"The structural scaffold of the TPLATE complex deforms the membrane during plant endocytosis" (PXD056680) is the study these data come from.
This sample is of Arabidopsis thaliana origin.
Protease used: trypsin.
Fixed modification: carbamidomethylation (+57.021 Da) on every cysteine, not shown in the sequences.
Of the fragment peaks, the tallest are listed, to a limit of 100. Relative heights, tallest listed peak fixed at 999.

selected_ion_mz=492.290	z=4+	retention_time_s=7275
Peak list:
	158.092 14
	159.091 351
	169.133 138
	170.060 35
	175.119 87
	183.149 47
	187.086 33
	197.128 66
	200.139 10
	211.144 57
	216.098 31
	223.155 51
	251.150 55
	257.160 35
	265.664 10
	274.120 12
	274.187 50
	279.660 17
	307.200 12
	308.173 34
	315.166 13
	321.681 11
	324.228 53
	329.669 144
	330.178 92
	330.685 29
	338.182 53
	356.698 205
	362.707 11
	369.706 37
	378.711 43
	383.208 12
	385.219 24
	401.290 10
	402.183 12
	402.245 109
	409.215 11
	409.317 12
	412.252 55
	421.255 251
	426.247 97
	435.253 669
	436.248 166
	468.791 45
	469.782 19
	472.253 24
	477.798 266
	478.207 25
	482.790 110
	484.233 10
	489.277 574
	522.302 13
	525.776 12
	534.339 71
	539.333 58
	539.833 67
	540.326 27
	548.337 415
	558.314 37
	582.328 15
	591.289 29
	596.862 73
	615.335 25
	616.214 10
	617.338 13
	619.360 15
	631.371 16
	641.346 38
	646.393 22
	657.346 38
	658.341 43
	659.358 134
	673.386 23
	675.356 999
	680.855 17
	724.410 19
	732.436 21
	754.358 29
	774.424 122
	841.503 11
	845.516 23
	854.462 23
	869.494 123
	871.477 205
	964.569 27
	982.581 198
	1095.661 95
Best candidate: HLGLHTPIIIPVWSQVR (prob. 0.50); alternatively HIGIHTPIIIPVWSQVR (prob. 0.50)
I/L variants: identical fragment masses.
Precursor neutral mass: 1965.131 Da
Fragment annotation for the first candidate: 158.092 (y1-NH3) | 159.091 (immonium W) | 169.133 (int. PV-CO) | 175.119 (y1) | 183.149 (int. PI-CO) | 197.128 (int. PV) | 211.144 (int. PI) | 216.098 (int. SQ) | 223.155 (a2) | 251.150 (b2) | 257.160 (y2-NH3) | 274.120 (int. WS) | 274.187 (y2) | 279.660 (b5^2) | 308.173 (b3) | 315.166 (int. SQV) | 324.228 (int. PII) | 329.669 (y5-NH3^2) | 338.182 (y5^2) | 369.706 (b7-H2O^2) | 378.711 (b7^2) | 383.208 (int. PVW) | 385.219 (y3-NH3) | 402.245 (y3) | 421.255 (b4) | 426.247 (b8-H2O^2) | 435.253 (b8^2) | 472.253 (y4-NH3) | 482.790 (b9-H2O^2) | 489.277 (y4) | 522.302 (b14^3) | 539.333 (b10-H2O^2) | 539.833 (b10-H2O^2 13C) | 540.326 (y9-H2O^2) | 548.337 (b10^2) | 558.314 (b5) | 596.862 (b11^2) | 641.346 (b6-H2O) | 646.393 (b12^2) | 657.346 (y5-H2O) | 659.358 (b6) | 675.356 (y5) | 774.424 (y6) | 841.503 (a8) | 869.494 (b8) | 871.477 (y7) | 964.569 (b9-H2O) | 982.581 (b9) | 1095.661 (b10)